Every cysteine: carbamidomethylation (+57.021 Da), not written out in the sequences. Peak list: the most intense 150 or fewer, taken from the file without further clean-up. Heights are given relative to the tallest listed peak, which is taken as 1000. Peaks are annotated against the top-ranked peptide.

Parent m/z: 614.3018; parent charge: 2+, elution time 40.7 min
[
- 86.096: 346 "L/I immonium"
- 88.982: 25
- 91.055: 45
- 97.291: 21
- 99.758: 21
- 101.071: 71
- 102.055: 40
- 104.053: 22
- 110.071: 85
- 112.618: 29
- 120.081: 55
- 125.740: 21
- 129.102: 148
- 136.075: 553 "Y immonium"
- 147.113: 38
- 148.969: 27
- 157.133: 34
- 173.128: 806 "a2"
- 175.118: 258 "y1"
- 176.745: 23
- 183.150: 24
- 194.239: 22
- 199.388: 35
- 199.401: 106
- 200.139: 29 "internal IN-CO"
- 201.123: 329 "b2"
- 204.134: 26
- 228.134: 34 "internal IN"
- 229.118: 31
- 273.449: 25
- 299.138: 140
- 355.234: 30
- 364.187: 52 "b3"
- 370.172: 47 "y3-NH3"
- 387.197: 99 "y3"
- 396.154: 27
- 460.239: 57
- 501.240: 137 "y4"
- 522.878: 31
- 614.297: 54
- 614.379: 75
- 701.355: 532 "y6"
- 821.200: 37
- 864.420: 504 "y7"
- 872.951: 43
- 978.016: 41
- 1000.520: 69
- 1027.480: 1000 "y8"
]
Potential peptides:
1. TVYYSINPDR - 0.99
Modifications: none
Calculated monoisotopic mass: 1226.5932 Da
Precursor error: -3.3 ppm
Cleavages seen: 6 of 9
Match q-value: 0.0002
Precursor neutral mass: 1226.589 Da
Order not fixed by the main ion series: T1-V2, S5-I6, P8-D9

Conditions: In terms of species, the sample is from Schistosoma mansoni. Sample details: material: esophageal fragment of adult worm; time: adult, 45 days after mouse infection. enzyme=trypsin. MS used: Q Exactive HF.